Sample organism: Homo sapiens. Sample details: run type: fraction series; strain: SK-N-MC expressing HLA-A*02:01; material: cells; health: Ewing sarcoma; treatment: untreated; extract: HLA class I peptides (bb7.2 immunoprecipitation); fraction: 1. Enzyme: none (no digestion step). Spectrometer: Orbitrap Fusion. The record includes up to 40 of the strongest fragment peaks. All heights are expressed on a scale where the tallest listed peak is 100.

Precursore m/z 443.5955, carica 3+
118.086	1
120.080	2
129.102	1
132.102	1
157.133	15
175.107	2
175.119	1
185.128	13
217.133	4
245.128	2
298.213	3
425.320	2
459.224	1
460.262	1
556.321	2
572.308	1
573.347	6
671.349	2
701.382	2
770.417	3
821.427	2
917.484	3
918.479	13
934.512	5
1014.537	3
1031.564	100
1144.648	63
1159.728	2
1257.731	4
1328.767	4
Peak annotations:
* 120.080 = F immonium
* 132.102 = y1
* 157.133 = a2
* 185.128 = b2
* 217.133 = int. PF-CO
* 245.128 = int. PF
* 298.213 = b3
* 459.224 = int. PFVD
* 556.321 = y4-NH3
* 573.347 = y4
* 671.349 = y5-NH3
* 770.417 = y6-NH3
* 917.484 = y7-NH3
* 934.512 = y7
* 1014.537 = y8-NH3
* 1031.564 = y8
* 1144.648 = y9
* 1257.731 = y10
* 1328.767 = prec
Top hit: ALLPFVDERRL, 0.99
Formula: C61H101N17O16
Intensity explained: 89%
Bond coverage: 6 of 10
Protein match: 5'-3' exoribonuclease 2 (XRN2, Q9H0D6)
Protein positions: 648-658
Organism: Homo sapiens
Observed mass: 1327.765 Da